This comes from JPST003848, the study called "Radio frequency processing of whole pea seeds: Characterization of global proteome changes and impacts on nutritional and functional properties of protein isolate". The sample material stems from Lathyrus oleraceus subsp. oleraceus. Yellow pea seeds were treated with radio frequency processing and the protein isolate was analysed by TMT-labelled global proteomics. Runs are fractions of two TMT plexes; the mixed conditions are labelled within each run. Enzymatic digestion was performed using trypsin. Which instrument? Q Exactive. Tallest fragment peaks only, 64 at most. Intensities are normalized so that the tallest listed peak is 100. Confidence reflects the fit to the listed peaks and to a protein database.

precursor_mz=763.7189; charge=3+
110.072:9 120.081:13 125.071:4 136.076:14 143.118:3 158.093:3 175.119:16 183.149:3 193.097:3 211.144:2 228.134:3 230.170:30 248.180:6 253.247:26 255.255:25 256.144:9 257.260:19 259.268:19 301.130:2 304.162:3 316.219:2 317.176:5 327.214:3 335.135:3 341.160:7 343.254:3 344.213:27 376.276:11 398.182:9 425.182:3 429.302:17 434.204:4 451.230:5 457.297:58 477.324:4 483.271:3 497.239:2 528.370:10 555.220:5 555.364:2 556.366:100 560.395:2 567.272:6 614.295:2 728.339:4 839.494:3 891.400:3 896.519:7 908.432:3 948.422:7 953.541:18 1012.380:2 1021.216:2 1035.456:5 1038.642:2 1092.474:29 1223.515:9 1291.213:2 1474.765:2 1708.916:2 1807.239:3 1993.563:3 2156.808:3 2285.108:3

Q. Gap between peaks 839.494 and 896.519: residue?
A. Subtraction gives 57.025, which matches the residue mass of glycine (G) (57.021).

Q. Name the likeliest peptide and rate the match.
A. (+229.16)-NLVPWGGLMGSGYNYFER (near certain, 99%)

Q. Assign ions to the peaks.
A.
| m/z | ion |
|---|---|
| 120.08 | imm. F |
| 136.08 | imm. Y |
| 158.09 | y(1)-17 |
| 175.12 | y(1) |
| 228.13 | internal GGL |
| 230.17 | intact tag |
| 301.13 | internal WGG |
| 304.16 | y(2) |
| 316.22 | a(1) |
| 335.14 | internal GYN |
| 341.16 | internal PWG |
| 344.21 | b(1) |
| 398.18 | internal PWGG |
| 425.18 | internal NYF |
| 429.30 | a(2) |
| 434.20 | y(3)-17 |
| 451.23 | y(3) |
| 457.30 | b(2) |
| 528.37 | a(3) |
| 556.37 | b(3) |
| 614.30 | y(4) |
| 728.34 | y(5) |
| 839.49 | b(5) |
| 891.40 | y(6) |
| 896.52 | b(6) |
| 948.42 | y(7) |
| 953.54 | b(7) |
| 1035.46 | y(8) |
| 1092.47 | y(9) |
| 1223.52 | y(10) |

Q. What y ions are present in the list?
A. y1, y2, y3, y4, y5, y6, y7, y8, y9 and y10.